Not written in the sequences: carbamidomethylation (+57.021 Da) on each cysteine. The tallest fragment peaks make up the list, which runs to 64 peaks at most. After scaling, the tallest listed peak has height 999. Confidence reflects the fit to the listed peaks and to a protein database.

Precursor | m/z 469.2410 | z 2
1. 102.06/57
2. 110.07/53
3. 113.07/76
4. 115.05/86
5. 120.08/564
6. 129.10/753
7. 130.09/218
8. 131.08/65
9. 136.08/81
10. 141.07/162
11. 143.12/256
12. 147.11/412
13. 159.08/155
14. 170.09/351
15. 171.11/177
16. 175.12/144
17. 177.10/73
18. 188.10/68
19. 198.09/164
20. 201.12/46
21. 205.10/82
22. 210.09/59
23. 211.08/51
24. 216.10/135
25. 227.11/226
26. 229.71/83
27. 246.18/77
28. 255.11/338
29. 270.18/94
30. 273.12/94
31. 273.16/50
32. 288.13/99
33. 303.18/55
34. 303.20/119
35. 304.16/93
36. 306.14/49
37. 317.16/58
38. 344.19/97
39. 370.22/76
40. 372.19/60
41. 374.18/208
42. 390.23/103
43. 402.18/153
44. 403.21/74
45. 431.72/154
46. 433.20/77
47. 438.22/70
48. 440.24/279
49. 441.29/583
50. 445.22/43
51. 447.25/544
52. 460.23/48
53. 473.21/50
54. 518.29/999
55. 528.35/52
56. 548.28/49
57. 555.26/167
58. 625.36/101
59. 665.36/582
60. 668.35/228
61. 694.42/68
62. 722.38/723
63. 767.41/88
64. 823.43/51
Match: GGTGFAGSGVK, secure
Elemental formula: C40H64N12O14; Calculated monoisotopic mass: 936.4665 Da; Precursor error: +1.0 ppm; Explained intensity: 63%; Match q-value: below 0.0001; Source protein: Nitric oxide synthase-interacting protein (NOSIP, Q9Y314); Protein positions: 279-289; Taxon: Homo sapiens; Residues the ladder does not order: none
Ions assigned: y1 147.11, y2 246.18, y3 303.20, y4 390.23, y5 447.25, y6 518.29, y7 665.36, y8 722.38, y9 823.43, b2 115.05, b3 216.10, b4 273.12, y1-H2O 129.10, y1-NH3 130.09, y9-H2O²⁺ 403.21, y10-H2O²⁺ 431.72, b3-H2O 198.09, b4-H2O 255.11, b5-H2O 402.18, b6-H2O 473.21, a3 188.10, precursor-H2O²⁺ 460.23, internal GT-CO 131.08, internal GT-H2O 141.07, internal GT 159.08, internal GF-CO 177.10, internal GF 205.10, internal TGF-H2O 288.13, internal TGF 306.14, immonium F 120.08

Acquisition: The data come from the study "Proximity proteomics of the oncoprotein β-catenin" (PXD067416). organism=Homo sapiens. The sample: strain: HEK293T; material: cells, streptavidin pull-down of biotinylated proteins; treatment: biotin; dose: 500 µM biotin; time: 3 h biotin labelling; medium: DMEM with 10% fetal bovine serum. The peptides come from proteins digested with trypsin. Spectra from LTQ Orbitrap Velos, fragmentation method HCD.